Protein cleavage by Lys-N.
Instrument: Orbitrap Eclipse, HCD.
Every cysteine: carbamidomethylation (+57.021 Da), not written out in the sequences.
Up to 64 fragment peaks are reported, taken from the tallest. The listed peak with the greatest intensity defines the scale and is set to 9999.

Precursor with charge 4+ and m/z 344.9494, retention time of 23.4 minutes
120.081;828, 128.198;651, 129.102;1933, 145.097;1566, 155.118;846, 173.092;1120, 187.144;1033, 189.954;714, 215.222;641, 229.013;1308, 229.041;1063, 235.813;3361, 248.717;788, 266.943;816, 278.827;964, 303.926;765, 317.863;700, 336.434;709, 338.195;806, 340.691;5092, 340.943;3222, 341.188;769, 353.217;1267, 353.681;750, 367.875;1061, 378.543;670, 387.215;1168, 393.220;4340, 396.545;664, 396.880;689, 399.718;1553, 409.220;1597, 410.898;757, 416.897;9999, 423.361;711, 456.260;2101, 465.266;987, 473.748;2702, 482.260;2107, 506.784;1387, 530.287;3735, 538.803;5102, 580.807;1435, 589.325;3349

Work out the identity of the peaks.
353.217 is y5²⁺, 235.813 is y5³⁺, 278.827 is y6³⁺ +E, 482.260 is y7²⁺ +E, 538.803 is y8²⁺ +L, 589.325 is y9²⁺ +T, 393.220 is y9³⁺, 416.897 is y10³⁺ +A, 409.220 is y6-NH3²⁺, 473.748 is y7-NH3²⁺, 530.287 is y8-NH3²⁺, 580.807 is y9-NH3²⁺, 340.691 is precursor-NH3⁴⁺, 145.097 is int AT-CO, 173.092 is int AT, 120.081 is immonium F, 340.943 is precursor-NH3⁴⁺ isotope

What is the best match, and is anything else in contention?
#1 KATLEEARRRF 99%

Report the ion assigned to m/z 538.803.
That peak, m/z 538.803, is y8²⁺: the last 8 residues (LEEARRRF), charge 2+.

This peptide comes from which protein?
Puromycin-sensitive aminopeptidase (NPEPPS, P55786), residues 719 to 729.